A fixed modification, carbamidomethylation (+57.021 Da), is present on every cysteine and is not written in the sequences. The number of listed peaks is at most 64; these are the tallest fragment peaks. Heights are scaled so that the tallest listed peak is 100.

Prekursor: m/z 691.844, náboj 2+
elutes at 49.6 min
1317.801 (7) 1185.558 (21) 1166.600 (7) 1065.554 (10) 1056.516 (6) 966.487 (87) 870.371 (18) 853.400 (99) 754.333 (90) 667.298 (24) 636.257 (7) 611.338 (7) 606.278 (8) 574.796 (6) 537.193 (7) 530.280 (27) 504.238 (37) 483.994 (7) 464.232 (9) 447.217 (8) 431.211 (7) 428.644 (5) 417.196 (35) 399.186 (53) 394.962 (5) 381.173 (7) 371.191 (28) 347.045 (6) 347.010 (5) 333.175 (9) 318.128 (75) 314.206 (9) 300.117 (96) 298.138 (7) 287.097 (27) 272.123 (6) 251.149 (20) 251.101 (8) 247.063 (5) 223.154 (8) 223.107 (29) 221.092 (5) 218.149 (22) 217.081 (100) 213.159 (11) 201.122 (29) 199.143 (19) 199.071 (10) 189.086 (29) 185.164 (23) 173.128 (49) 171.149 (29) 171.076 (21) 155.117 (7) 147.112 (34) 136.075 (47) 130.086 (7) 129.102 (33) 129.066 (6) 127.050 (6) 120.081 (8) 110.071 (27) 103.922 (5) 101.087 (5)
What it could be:
1. TDTVIVSYGNDAK - 99%
Modified residues: none | Formula: C59H95N15O23 | Monoisotopic mass: 1381.6725 Da | Intensity explained: 74% | Cleavages seen: 11 of 12 | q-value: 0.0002 | Neutral mass: 1381.673 Da
Ions assigned:
217.08,b2
853.40,y8
300.12,b3-H2O
754.33,y7
966.49,y9
318.13,b3
399.19,b4-H2O
136.08,Imm-Y
504.24,y5
417.20,b4
147.11,y1
129.10,y1-H2O
223.11,internal SY-CO
189.09,a2
201.12,y2-NH3
287.10,internal GND
530.28,b5
667.30,y6
185.16,internal VI-CO
218.15,y2
213.16,internal VI
1065.55,y10
199.07,b2-H2O
333.18,y3
314.21,internal TVI
447.22,y4
251.10,internal SY
130.09,y1-NH3
1166.60,y11
611.34,b6-H2O
574.80,y11-H2O^2
221.09,internal YG

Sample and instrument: The sample was prepared from Brugia malayi. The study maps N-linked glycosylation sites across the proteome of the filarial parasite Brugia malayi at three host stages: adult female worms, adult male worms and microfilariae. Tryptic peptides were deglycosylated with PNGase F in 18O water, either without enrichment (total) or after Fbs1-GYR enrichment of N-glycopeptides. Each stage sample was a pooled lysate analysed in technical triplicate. The sample: material: whole worms; time: adult female; treatment: PNGase F deglycosylation in 18O water; extract: total tryptic peptides (no enrichment). The protein sample was treated with trypsin for digestion. Acquisition details: instrument Q Exactive, fragmentation HCD.